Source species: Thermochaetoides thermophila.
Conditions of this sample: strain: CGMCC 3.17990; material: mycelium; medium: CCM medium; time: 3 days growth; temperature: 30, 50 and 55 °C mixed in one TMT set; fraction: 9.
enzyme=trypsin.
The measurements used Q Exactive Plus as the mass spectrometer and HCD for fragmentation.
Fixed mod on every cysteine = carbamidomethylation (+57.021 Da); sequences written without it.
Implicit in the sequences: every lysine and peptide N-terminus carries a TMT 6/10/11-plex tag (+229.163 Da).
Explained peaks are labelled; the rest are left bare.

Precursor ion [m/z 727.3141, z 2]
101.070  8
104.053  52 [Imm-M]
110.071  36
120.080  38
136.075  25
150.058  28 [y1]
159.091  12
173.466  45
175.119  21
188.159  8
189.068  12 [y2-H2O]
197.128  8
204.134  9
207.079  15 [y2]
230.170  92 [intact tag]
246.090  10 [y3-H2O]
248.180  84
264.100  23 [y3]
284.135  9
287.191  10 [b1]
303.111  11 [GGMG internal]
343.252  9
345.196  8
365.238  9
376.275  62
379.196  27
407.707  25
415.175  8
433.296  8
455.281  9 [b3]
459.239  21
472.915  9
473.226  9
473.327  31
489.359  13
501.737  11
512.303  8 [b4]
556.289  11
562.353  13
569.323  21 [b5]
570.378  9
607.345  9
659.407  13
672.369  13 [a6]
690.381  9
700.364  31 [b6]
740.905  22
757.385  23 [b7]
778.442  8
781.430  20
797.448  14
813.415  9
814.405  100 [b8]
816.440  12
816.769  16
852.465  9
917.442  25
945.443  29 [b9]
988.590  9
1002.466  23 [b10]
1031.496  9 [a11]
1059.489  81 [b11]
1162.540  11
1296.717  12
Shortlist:
* GPAGGMGGMGGMGGM, 0.99
Formula: C54[13C]4H97N16[15N]O18S4 | Monoisotopic mass: 1452.6185 Da | Bond coverage: 13 of 14 | Protein: Mitochondrial heat shock protein 60-like protein (CTHT_0006080, G0RYB3) | Location: 560-574 | Precursor neutral mass: 1452.614 Da